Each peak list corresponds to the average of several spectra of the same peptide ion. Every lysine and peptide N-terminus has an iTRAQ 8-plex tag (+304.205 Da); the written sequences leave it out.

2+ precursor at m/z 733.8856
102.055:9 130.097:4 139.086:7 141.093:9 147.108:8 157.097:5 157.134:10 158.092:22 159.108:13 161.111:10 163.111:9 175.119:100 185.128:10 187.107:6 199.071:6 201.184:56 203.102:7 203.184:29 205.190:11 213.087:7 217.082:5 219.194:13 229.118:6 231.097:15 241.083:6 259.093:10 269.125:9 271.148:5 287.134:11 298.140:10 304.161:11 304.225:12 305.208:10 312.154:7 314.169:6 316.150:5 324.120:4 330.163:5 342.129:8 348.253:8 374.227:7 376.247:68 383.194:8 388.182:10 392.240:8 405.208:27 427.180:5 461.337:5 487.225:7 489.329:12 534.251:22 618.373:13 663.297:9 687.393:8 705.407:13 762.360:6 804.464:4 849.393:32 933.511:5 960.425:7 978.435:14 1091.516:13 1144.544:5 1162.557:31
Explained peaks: 102.055 [Imm-E], 158.092 [y1-NH3], 175.119 [y1], 187.107 [int. SV], 199.071 [int. ES-H2O], 203.102 [int. ET-CO], 213.087 [int. ET-H2O], 217.082 [int. ES], 229.118 [int. VE], 231.097 [int. ET], 241.083 [int. EE-H2O], 259.093 [int. EE], 287.134 [y2-NH3], 298.140 [int. ESV-H2O], 304.161 [y2], 305.208 [cleaved tag], 312.154 [int. IES-H2O], 316.150 [int. ESV], 330.163 [int. IES], 348.253 [a1], 376.247 [b1], 388.182 [y3-NH3], 405.208 [y3], 461.337 [a2], 489.329 [b2], 534.251 [y4], 618.373 [b3], 663.297 [y5], 687.393 [b4-H2O], 705.407 [b4], 762.360 [y6], 804.464 [b5], 849.393 [y7], 933.511 [b6], 960.425 [y8-H2O], 978.435 [y8], 1091.516 [y9]
Putative IDs:
1) AIESVEETER	high, 99%
Calculated monoisotopic mass: 1465.7567 Da
Matched intensity: 63%
From protein: Probable plastid-lipid-associated protein 1, chloroplastic (PAP1, O81439)
Position in protein: 84-93
Species: Arabidopsis thaliana

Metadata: Sample from Arabidopsis thaliana. Which fragmentation method? HCD.